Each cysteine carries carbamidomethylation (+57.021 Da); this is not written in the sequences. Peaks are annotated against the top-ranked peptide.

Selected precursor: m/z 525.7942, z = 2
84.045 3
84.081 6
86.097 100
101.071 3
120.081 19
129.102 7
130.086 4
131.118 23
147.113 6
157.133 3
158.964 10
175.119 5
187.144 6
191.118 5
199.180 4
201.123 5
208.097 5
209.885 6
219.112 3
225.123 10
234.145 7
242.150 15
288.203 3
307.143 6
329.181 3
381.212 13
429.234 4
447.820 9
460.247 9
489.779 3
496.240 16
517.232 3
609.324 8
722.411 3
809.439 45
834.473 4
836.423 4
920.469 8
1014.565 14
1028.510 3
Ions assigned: imm. L/I at 86.097 | y7 at 809.439 | imm. F at 120.081 | y4 at 496.240 | b2 at 242.150 | y3 at 381.212 | b2-NH3 at 225.123 | y8-H2O^2 at 460.247 | y5 at 609.324 | y8-NH3 at 920.469 | y2 at 234.145 | y1-H2O at 129.102 | imm. K-NH3 at 84.081 | y1 at 147.113 | internal SL at 201.123 | y1-NH3 at 130.086 | internal SLID at 429.234 | b3 at 329.181 | y6 at 722.411 | imm. Q-NH3 at 84.045 | imm. Q at 101.071
Candidate: LQSLIDFSK
Confidence in the match: firm
Modified residues: none
Share of listed intensity explained: 71%
Organism: Nitrososphaera viennensis
Measured neutral mass: 1049.574 Da

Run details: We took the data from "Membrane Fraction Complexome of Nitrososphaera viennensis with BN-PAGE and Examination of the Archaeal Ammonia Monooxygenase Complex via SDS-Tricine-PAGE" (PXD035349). Sample species: Nitrososphaera viennensis EN76. Conditions of this sample: strain: EN76; material: membrane fraction; medium: freshwater medium with ammonium chloride and pyruvate; setting: continuous bioreactor culture; extract: n-dodecyl-beta-D-maltoside solubilised membrane proteins, gel bands. The protease used was trypsin. Spectra from Q Exactive HF. These are deconvoluted peaks, so an ion of higher charge, the precursor included, can appear at its 1+ m/z.